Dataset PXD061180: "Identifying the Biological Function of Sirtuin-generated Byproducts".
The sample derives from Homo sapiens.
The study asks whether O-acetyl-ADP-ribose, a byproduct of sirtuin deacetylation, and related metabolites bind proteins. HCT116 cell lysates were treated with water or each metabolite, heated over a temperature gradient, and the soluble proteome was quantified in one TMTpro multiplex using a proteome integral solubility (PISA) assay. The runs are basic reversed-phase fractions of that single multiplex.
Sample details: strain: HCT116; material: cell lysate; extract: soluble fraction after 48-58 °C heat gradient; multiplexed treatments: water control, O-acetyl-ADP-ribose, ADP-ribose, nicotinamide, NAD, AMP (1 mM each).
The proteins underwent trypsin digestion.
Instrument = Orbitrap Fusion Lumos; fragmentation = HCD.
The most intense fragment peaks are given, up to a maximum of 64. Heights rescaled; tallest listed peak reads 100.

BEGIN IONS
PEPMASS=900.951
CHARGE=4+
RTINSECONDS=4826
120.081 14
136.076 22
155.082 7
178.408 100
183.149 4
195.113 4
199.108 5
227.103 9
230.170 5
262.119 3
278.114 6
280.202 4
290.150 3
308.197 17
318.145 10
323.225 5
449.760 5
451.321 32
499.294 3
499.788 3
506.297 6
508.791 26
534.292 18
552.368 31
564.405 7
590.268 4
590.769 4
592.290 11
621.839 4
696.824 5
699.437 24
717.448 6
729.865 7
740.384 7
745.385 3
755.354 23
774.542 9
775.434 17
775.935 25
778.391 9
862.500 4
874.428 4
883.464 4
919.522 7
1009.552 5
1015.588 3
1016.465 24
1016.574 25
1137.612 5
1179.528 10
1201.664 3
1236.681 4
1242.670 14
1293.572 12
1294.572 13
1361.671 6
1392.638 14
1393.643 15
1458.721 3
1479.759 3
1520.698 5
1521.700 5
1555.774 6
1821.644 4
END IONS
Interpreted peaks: 120.081 imm F, 136.076 imm Y, 155.082 internal-PG, 195.113 internal-PP, 199.108 internal-PE-CO, 227.103 internal-PE, 262.119 internal-FN, 278.114 internal-NY, 308.197 internal-PPL, 318.145 internal-PGY, 451.321 y(1), 499.788 y(6)-H2O++, 508.791 y(6)++, 534.292 internal-PPLPE, 552.368 y(2), 592.290 b(3), 621.839 y(8)++, 699.437 y(3), 755.354 b(4), 775.434 y(11)++, 775.935 y(11)++ iso1, 862.500 y(4), 919.522 y(5), 1016.465 b(6), 1016.574 y(6), 1179.528 b(7), 1242.670 y(8), 1293.572 b(8), 1294.572 b(8) iso1, 1392.638 b(9), 1393.643 b(9) iso1, 1520.698 b(10), 1521.700 b(10) iso1
Top candidate: [TMTpro]-GDDYFNYNVQQTSTNPPLPEPGYFTK[TMTpro] - almost certain, 99%
Modified residues: a TMTpro tag on the N-terminus and a TMTpro tag on K26 | Chemical formula: C152[13C]14H240N34[15N]4O51 | Monoisotopic mass: 3599.7706 Da | Matched intensity: 65% | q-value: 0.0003 | Protein match: E3 SUMO-protein ligase RanBP2 (RANBP2, P49792) | Position in protein: 958-983 | Organism: Homo sapiens | Observed mass: 3599.775 Da | Stretches of unproven order: G1-D3, F5-N6, Q11-N15, P16-L18, P19-E20